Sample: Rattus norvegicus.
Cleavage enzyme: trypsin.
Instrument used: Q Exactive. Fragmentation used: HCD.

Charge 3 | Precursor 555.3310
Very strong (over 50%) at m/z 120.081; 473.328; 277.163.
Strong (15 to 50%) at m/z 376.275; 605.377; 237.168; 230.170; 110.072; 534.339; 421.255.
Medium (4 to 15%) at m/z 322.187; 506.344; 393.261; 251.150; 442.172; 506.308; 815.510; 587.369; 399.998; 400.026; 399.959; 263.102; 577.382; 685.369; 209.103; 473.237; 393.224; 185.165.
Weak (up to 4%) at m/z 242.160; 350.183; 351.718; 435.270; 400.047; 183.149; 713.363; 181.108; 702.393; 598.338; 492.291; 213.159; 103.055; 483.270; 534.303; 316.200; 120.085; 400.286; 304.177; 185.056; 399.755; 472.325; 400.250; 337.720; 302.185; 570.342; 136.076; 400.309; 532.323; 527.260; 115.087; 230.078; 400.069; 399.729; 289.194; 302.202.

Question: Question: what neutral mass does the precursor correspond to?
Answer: 1662.971 Da, calculated as (m/z − 1.00728) × 3.

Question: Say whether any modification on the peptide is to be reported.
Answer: Yes, namely a TMT 6/10/11-plex tag on K13.

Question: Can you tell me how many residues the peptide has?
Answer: The peptide has 13 residues.

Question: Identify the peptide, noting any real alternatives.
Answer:
#1 VLAHLAPLFDNPK(+229.16) 99%

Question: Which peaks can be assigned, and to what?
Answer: 376.275 -> y1, 473.328 -> y2, 237.168 -> y2++, 587.369 -> y3, 702.393 -> y4, 213.159 -> b2, 421.255 -> b4, 534.339 -> b5, 605.377 -> b6, 351.718 -> b7++, 815.510 -> b8, 570.342 -> y3-NH3, 685.369 -> y4-NH3, 185.165 -> a2, 393.261 -> a4, 506.344 -> a5, 577.382 -> a6, 181.108 -> AH-CO internal, 209.103 -> AH internal, 230.078 -> DN internal, 251.150 -> HL internal, 263.102 -> FD internal, 322.187 -> LAH internal, 393.224 -> AHLA internal, 435.270 -> LAHL internal, 473.237 -> PLFD internal, 110.072 -> Imm-H, 120.081 -> Imm-F, 230.170 -> intact tag

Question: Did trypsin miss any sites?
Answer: Missed sites: 0.

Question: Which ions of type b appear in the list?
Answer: b2, b4, b5, b6, b7 and b8.

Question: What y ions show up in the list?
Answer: y1, y2, y3 and y4.

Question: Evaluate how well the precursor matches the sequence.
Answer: The calculated m/z comes out at 555.3293, for an error of +3.1 ppm.